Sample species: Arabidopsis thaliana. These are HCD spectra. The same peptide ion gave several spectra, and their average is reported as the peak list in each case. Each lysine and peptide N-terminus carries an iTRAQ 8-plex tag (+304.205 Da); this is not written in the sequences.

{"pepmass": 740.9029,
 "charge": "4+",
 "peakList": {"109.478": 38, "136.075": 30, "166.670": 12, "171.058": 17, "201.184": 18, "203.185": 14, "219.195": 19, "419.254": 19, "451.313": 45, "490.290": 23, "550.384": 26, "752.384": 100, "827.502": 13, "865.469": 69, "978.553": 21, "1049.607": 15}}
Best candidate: NAFDLLAMEDLIGPDTLNYVK, 90%
PTMs: only the fixed ones
Matched intensity: 69%
Backbone bonds with an ion: 7 of 20
Protein match: Photosynthetic NDH subunit of lumenal location 3, chloroplastic (PNSL3, Q9SGH4)
Protein positions: 126-146
Organism: Arabidopsis thaliana
Stretches of unproven order: F3-D4, A7-Y19
Fragment assignments:
mz,ion
136.075,imm. Y
419.254,b1
451.313,y1
490.290,b2
550.384,y2
752.384,b4
865.469,b5
978.553,b6